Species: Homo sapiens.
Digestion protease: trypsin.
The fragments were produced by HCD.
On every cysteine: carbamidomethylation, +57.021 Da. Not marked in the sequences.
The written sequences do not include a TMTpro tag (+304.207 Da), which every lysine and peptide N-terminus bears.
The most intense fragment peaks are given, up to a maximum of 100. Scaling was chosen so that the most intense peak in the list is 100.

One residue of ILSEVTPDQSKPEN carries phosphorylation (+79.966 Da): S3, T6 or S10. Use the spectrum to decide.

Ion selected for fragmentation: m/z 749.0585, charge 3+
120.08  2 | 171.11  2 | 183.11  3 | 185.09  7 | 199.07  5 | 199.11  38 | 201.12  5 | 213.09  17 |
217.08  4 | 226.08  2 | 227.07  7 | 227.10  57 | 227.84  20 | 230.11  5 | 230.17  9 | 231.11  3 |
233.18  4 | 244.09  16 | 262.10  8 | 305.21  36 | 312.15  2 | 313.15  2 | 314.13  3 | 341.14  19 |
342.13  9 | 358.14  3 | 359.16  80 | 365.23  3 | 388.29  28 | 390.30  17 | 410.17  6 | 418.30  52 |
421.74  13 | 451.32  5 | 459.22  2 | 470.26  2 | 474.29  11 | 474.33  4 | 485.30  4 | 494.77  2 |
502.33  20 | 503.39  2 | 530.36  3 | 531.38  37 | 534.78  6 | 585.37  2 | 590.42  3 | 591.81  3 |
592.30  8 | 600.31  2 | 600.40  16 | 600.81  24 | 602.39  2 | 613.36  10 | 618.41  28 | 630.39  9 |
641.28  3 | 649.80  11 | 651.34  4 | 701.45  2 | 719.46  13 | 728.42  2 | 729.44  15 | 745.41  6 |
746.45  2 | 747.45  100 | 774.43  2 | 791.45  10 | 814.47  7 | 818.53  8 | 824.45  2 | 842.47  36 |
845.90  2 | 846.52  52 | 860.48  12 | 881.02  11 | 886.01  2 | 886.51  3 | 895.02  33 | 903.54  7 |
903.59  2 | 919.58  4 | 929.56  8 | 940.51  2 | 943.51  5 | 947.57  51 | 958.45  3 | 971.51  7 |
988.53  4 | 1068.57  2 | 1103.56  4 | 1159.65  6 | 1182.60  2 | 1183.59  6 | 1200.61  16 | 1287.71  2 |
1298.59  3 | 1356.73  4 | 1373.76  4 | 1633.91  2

Modification site S10, peptide ILSEVTPDQS[Phospho]KPEN. The site that agrees with y8^2 at 649.80, b6 at 947.57 and b8 at 1159.65 is S10 and not T6. When tested against b4 at 747.45, b5 at 846.52 and b6 at 947.57, the placement at S10 holds and the placement at S3 does not.

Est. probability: 99%
Explained peaks:
TP-28 internal: 171.11
LS-18 internal: 183.11
PD-28 internal: 185.09
SE-18 internal: 199.07
TP internal: 199.11
LS internal: 201.12
PD internal: 213.09
SE internal: 217.08
PE internal: 227.10
y2-18: 244.09
y2: 262.10
tag ion: 305.21
TPD internal: 314.13
y3-18: 341.14
y3-17: 342.13
y3: 359.16
a1: 390.30
b1: 418.30
y6-98^2: 494.77
a2: 503.39
KP internal: 530.36
b2: 531.38
a3: 590.42
S[Phospho]K internal: 600.31
b3-18: 600.40
y8-98^2: 600.81
b3: 618.41
y8-17^2: 641.28
y8^2: 649.80
y9-98^2: 651.34
a4: 719.46
b4-18: 729.44
b4: 747.45
y4-17: 774.43
y4: 791.45
a5: 818.53
b5: 846.52
y5-98: 860.48
b11-98^2: 895.02
a6: 919.58
b6-18: 929.56
b6: 947.57
y5: 958.45
y6-98: 988.53
y7-98: 1103.56
b8: 1159.65
y8-98: 1200.61
b9: 1287.71
y8: 1298.59
b10-98: 1356.73